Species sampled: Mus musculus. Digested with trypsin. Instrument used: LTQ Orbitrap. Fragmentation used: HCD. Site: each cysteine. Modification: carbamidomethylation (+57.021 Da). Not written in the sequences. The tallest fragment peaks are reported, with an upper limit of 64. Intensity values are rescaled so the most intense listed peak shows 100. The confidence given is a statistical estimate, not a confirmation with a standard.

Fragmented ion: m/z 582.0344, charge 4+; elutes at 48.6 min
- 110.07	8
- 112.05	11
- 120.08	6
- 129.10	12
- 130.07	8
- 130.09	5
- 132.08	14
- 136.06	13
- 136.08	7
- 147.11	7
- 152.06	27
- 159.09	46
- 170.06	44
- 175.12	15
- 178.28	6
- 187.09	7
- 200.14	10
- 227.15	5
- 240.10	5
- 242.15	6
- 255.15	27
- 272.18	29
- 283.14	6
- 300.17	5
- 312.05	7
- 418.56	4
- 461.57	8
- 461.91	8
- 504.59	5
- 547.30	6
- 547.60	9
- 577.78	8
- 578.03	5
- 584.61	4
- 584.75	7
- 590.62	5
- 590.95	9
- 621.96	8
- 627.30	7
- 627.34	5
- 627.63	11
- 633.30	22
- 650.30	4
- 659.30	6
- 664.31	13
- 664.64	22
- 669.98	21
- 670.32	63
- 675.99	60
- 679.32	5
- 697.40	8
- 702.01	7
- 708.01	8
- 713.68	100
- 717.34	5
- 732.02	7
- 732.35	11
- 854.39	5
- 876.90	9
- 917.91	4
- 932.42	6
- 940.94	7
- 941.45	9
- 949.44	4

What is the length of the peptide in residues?
17 amino acid residues.

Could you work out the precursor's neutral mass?
2324.108 Da, from (m/z − 1.00728) × 4.

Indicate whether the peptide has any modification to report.
No.

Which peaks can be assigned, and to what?
175.12 y1 +R; 547.30 y4 +MLQ; 627.34 y9 2+; 418.56 y9 3+; 461.57 y10 3+ +E; 504.59 y11 3+ +E; 547.60 y12 3+ +E; 590.62 y13 3+ +E; 949.44 y14 2+ +Q; 633.30 y14 3+; 675.99 y15 3+ +Q; 713.68 y16 3+ +L; 300.17 b2 +WL; 876.90 y13-NH3 2+; 940.94 y14-NH3 2+; 272.18 a2; 577.78 parent-NH3 4+; 242.15 int(LQ); 110.07 immonium H; 159.09 immonium W; 461.91 y10 3+ isotope; 578.03 parent-NH3 4+ isotope; 590.95 y13 3+ isotope; 941.45 y14-NH3 2+ isotope

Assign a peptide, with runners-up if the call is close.
WLQQEEEERRHQEMLQR (firm, 99%)

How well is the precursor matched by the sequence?
We calculate m/z 582.0343, so the error is +0.2 ppm.

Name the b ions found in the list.
b2.

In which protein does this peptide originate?
Inner centromere protein (Incenp, Q9WU62), residues 624 to 640.